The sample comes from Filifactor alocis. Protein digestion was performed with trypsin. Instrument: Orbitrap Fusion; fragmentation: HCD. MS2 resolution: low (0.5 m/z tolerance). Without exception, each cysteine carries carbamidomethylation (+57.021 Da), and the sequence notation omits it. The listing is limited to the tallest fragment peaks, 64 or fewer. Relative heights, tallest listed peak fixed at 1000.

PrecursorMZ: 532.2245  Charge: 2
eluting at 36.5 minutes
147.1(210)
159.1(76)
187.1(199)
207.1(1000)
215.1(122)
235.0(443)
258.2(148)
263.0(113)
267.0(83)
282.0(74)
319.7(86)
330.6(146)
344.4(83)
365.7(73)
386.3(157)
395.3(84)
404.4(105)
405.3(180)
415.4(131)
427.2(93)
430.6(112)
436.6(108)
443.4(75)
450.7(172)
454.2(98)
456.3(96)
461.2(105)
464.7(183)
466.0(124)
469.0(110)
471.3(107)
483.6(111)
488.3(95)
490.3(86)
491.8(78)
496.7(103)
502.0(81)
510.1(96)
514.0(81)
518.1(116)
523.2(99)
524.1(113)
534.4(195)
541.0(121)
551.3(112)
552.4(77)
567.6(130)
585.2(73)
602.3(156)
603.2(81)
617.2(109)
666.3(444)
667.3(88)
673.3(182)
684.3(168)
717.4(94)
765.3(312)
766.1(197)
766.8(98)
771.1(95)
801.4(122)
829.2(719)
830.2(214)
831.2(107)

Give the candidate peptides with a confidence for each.
AYYDM[+15.9949]QEK (confidence 99%)

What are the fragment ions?
y1 at 147.1; y4 at 551.3; y5 at 666.3; y6 at 829.2; y6^2+ at 415.4; y7^2+ at 496.7; b2 at 235.0; y2-18 at 258.2; a2 at 207.1; precursor-18^2+ at 523.2; y5 iso1 at 667.3; y6 iso1 at 830.2